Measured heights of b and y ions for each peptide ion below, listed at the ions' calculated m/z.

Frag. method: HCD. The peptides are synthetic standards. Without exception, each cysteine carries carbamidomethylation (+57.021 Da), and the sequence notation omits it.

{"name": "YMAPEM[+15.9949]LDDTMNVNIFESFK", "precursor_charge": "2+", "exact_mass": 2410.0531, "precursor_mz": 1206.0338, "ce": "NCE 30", "peaks": {"1559.70": [341, "y13"],"1444.68": [140, "y12"],"1329.65": [280, "y11"],"1228.60": [132, "y10"],"1097.56": [363, "y9"],"1023.46": [636, "y17^2"],"983.52": [332, "y8"],"884.45": [798, "y7"],"657.32": [999, "y5"],"510.26": [443, "y4"],"381.21": [565, "y3"],"366.15": [117, "b3"],"295.11": [615, "b2"],"294.18": [337, "y2"],"147.11": [81, "y1"]}}

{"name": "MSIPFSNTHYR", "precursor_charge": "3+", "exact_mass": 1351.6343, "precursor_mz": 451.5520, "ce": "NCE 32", "peaks": {"1021.48": [238, "y8"],"924.43": [612, "y7"],"777.36": [999, "y6"],"777.36": [999, "b7"],"690.33": [191, "y5"],"576.29": [137, "y4"],"576.29": [137, "b5"],"567.79": [13, "y9^2"],"511.25": [590, "y8^2"],"475.24": [143, "y3"],"462.72": [258, "y7^2"],"389.19": [132, "y6^2"],"345.67": [20, "y5^2"],"338.18": [161, "y2"],"332.16": [86, "b3"],"288.65": [13, "y4^2"],"238.12": [61, "y3^2"],"219.08": [289, "b2"],"175.12": [154, "y1"]}}

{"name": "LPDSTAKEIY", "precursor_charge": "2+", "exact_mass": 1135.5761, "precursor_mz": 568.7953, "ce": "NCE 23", "peaks": {"1023.50": [141, "y9"],"955.51": [315, "b9"],"926.45": [221, "y8"],"842.43": [212, "b8"],"811.42": [77, "y7"],"724.39": [43, "y6"],"713.38": [39, "b7"],"623.34": [47, "y5"],"585.29": [36, "b6"],"552.30": [30, "y4"],"514.25": [23, "b5"],"512.25": [999, "y9^2"],"478.26": [379, "b9^2"],"424.21": [10, "y3"],"421.72": [115, "b8^2"],"413.20": [32, "b4"],"326.17": [49, "b3"],"295.17": [72, "y2"],"211.14": [89, "b2"],"182.08": [307, "y1"]}}

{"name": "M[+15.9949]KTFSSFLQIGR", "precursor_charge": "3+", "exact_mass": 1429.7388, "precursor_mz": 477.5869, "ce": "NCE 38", "peaks": {"845.39": [85, "b7"],"820.47": [43, "y7"],"733.44": [93, "y6"],"698.32": [149, "b6"],"611.29": [24, "b5"],"586.37": [616, "y5"],"524.25": [36, "b4"],"473.28": [999, "y4"],"423.20": [57, "b7^2"],"377.19": [56, "b3"],"345.22": [608, "y3"],"293.69": [15, "y5^2"],"276.14": [124, "b2"],"232.14": [315, "y2"],"175.12": [476, "y1"]}}